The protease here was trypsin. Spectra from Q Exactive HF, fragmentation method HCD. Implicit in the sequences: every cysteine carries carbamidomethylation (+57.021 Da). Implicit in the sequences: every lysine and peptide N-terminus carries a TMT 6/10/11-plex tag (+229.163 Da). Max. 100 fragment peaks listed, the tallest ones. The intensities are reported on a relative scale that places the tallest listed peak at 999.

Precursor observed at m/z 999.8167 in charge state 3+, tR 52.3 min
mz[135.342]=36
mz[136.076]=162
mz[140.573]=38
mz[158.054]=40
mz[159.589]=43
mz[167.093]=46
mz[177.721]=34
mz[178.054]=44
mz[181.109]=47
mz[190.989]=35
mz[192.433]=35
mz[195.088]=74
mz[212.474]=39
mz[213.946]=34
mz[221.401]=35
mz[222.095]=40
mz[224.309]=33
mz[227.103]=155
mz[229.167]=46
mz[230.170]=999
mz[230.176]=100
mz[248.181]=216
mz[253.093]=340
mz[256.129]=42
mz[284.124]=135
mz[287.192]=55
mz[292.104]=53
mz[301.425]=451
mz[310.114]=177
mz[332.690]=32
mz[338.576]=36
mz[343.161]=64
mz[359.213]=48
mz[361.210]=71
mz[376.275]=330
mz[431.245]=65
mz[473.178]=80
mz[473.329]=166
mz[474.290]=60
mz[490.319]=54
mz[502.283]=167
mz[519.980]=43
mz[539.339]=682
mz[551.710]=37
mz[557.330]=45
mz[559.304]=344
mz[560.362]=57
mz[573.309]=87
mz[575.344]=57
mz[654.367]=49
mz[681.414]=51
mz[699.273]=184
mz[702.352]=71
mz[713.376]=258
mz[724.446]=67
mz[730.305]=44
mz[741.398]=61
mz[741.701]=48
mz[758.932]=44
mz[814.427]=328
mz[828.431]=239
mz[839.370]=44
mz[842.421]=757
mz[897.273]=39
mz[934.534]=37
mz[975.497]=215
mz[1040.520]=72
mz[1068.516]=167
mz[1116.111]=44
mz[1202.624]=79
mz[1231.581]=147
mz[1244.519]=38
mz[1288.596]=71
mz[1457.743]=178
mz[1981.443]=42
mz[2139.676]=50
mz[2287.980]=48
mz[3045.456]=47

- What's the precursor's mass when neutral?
  From (m/z − 1.00728) × 3 we get 2996.428 Da.

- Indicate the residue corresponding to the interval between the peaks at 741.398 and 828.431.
  It works out to 87.033, which fits serine (S) (residue mass 87.032).

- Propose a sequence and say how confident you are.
  GGSAGPGEPEYGHDPASGGIFSSDYK (confident)

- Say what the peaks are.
  y1 +K at 376.275; y2 +Y at 539.339; y3 +D at 654.367; y4 +S at 741.398; y5 +S at 828.431; y6 +F at 975.497; y8^2 +GI at 573.309; y9 +G at 1202.624; y12 +PAS at 1457.743; b1 +G at 287.192; b3 +GS at 431.245; b4 +A at 502.283; b5 +G at 559.304; b7 +PG at 713.376; b8 +E at 842.421; b10 +PE at 1068.516; b11 +Y at 1231.581; b12 +G at 1288.596; a4 at 474.290; a8 at 814.427; a10 at 1040.520; internal-GH-CO at 167.093; internal-GH at 195.088; internal-EP at 227.103; internal-HD at 253.093; internal-PAS at 256.129; internal-PGE at 284.124; internal-GHD at 310.114; internal-YGHD at 473.178; internal-PEYGHD at 699.273; immonium Y at 136.076; whole tag at 230.170

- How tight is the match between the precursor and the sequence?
  Calc. m/z 999.8137, error +3.0 ppm.